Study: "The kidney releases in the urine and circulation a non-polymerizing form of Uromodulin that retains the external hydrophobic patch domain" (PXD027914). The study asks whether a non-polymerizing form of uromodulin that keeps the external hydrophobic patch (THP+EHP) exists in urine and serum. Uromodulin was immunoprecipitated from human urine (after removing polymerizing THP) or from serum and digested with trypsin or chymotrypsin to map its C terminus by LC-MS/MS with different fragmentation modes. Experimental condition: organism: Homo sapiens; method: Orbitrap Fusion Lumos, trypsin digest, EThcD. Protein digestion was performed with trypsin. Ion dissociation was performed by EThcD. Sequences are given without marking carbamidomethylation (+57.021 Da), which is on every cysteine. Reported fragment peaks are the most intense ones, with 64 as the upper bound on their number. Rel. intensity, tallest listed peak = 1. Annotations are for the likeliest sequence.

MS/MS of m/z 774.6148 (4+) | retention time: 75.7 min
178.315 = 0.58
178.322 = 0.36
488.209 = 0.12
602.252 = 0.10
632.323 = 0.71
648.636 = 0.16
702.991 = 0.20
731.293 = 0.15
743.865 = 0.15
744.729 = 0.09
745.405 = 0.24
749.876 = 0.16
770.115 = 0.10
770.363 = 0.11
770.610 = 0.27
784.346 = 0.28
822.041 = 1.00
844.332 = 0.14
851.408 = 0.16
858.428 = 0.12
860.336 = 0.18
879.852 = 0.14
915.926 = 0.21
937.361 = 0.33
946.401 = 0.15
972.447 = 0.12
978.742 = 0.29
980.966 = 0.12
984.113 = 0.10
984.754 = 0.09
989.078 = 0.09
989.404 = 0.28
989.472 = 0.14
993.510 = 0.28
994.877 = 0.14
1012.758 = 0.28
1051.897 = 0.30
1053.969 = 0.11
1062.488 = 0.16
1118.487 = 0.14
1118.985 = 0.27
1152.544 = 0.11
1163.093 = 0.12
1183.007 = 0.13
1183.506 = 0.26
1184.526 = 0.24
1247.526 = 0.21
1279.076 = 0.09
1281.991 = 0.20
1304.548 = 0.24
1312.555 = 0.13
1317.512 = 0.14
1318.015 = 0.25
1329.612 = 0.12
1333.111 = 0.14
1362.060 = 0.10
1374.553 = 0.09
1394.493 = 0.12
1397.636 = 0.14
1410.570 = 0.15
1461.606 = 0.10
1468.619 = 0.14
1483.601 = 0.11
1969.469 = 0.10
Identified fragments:
internal PNEF: 488.209
y6: 632.323
b19³⁺: 648.636
b20³⁺: 702.991
y7: 745.405
c15²⁺: 749.876
p-H2O⁴⁺: 770.115
p-NH3⁴⁺: 770.363
p-NH3⁴⁺ isotope: 770.610
b22³⁺: 784.346
b23³⁺: 822.041
z8: 858.428
b19²⁺: 972.447
c19²⁺: 980.966
y9: 989.472
b20²⁺: 1053.969
c20²⁺: 1062.488
y10: 1152.544
c22²⁺: 1184.526
z24²⁺: 1279.076
c25²⁺: 1333.111
c26²⁺: 1397.636
Likeliest peptide: ANTHVSAHPNAGLPNEFGEYDELPSETAK (very likely)
Chemical formula: C134H199N37O48; Monoisotopic mass: 3094.4268 Da; Matched intensity: 39%; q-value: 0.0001; Precursor neutral mass: 3094.430 Da; Order not fixed by the main ion series: A1-V5, S6-N15, E16-E19, P24-S25, T27-K29